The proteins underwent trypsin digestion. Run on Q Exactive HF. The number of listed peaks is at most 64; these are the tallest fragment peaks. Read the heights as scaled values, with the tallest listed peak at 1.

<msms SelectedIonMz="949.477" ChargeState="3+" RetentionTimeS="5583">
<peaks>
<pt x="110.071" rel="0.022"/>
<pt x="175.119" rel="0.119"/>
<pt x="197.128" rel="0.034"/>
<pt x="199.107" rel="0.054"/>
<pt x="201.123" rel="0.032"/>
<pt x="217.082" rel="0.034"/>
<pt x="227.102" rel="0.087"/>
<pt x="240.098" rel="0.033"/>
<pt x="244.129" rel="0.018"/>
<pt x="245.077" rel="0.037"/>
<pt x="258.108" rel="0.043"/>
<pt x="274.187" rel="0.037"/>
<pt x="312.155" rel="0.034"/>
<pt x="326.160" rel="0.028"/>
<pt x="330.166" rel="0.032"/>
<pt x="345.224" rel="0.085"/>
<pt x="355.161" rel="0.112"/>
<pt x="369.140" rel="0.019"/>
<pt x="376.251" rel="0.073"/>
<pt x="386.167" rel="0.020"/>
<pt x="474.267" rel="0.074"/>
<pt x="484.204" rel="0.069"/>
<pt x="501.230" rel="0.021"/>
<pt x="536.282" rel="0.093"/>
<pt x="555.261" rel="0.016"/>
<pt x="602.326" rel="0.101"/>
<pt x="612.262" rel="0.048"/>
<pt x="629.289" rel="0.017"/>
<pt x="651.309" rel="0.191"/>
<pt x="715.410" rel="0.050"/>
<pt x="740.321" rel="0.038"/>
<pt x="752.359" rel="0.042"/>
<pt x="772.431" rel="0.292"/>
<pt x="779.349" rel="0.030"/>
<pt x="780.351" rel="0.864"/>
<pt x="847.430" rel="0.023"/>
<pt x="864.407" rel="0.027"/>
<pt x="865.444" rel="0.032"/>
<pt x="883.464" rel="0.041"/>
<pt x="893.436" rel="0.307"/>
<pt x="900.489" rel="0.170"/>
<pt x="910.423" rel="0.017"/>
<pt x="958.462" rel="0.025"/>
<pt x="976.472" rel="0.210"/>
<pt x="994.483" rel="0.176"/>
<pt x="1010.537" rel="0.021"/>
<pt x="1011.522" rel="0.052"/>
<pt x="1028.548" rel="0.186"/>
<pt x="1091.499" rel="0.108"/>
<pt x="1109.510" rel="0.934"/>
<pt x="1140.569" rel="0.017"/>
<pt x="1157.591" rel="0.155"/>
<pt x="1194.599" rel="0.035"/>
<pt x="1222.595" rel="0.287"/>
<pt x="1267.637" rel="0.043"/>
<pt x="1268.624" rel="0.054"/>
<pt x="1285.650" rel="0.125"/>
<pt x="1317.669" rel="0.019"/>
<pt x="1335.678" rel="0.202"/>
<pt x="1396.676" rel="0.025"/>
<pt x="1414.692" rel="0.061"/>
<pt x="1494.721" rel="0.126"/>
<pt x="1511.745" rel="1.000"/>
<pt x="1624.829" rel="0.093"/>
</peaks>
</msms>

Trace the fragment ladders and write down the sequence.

Precursor m/z = 949.477, charge = 3+, neutral mass = 2845.409 Da.

From the C-terminus, the y series, with water plus one proton (19.018) as its origin:
y1 175.119: +156.101 = R
y2 274.187: +99.068 = V
y3 345.224: +71.037 = A
y4 474.267: +129.043 = E
y5 602.326: +128.059 = Q
y6 715.410: +113.084 = L/I
y7 772.431: +57.021 = G
y8 900.489: +128.058 = Q
y9 1028.548: +128.059 = Q
y10 1157.591: +129.043 = E
y11 1285.650: +128.059 = Q
y12 1414.692: +129.042 = E
y13 1511.745: +97.053 = P
y14 1624.829: +113.084 = L/I
Taking the last y ion from MH+ leaves 1221.59 = a gap of unknown composition

The b series goes from the N-terminus, and its starting value is a proton (1.007):
b1 376.251: +375.244 = A with the terminal +304.21
b2 536.282: +160.031 = C(+57.02)
b3 651.309: +115.027 = D
b4 780.351: +129.042 = E
b5 893.436: +113.085 = L/I
b6 994.483: +101.047 = T
b7 1109.510: +115.027 = D
b8 1222.595: +113.085 = L/I
b9 1335.678: +113.083 = L/I

[TMTpro]-AC[Carbamidomethyl]DELTDILPEQEQQGLQEAVR, calculated mass 2845.409 Da, is the peptide that was matched. Telling L from I takes more than these masses.

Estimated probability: 0.99
Matched peaks: y1 at 175.119, int PE-28 at 199.107, int TD at 217.082, int PE at 227.102, int EQ-18 at 240.098, int DE at 245.077, int EQ at 258.108, y2 at 274.187, int LTD-18 at 312.155, int LTD at 330.166, y3 at 345.224, int PEQ at 355.161, b1 at 376.251, int QEQ at 386.167, y4 at 474.267, int PEQE at 484.204, b2 at 536.282, y5 at 602.326, int PEQEQ at 612.262, b3 at 651.309, y6 at 715.410, int PEQEQQ at 740.321, a4 at 752.359, y7 at 772.431, b4 at 780.351, a5 at 865.444, y8-17 at 883.464, b5 at 893.436, y8 at 900.489, b6-18 at 976.472, b6 at 994.483, y9-18 at 1010.537, y9-17 at 1011.522, y9 at 1028.548, b7-18 at 1091.499, b7 at 1109.510, y10-17 at 1140.569, y10 at 1157.591, a8 at 1194.599, b8 at 1222.595, y11-18 at 1267.637, y11-17 at 1268.624, y11 at 1285.650, b9-18 at 1317.669, b9 at 1335.678, y12-18 at 1396.676, y12 at 1414.692, y13-17 at 1494.721, y13 at 1511.745, y14 at 1624.829